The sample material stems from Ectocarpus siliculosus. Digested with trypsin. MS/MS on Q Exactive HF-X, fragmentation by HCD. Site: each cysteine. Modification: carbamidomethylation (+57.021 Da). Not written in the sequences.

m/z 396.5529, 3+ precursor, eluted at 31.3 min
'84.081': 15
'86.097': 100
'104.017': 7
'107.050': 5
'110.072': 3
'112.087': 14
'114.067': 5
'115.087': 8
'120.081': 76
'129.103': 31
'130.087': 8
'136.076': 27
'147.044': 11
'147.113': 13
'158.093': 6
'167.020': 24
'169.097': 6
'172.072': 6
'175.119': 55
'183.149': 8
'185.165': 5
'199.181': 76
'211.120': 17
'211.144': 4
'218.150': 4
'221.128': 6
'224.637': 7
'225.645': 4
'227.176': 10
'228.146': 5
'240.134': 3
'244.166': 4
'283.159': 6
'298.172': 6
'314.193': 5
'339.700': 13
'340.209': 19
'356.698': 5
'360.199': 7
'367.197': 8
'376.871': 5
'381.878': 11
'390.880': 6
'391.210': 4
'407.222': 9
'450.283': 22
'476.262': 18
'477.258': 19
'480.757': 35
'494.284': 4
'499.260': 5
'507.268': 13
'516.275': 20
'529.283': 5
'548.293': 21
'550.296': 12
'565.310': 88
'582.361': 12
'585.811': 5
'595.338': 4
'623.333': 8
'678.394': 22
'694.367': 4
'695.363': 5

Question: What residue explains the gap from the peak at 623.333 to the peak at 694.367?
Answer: Taking the difference yields 71.034, in agreement with alanine (A), residue mass 71.037.

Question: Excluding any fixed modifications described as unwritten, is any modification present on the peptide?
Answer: No, there is none to report.

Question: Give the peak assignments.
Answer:
175.119: y1
494.284: y3
356.698: y5++
407.222: y6++
480.757: y7++
228.146: b2
476.262: b4
623.333: b5
694.367: b6
507.268: b8++
158.093: y1-NH3
314.193: y2-NH3
477.258: y3-NH3
548.293: y4-NH3
695.363: y5-NH3
550.296: y8-NH3++
211.120: b2-NH3
595.338: a5
390.880: precursor-NH3+++
391.210: int(AYR)
112.087: R-NH3 immonium
120.081: F immonium
136.076: Y immonium

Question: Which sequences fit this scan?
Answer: ARFTFAYRR - 99%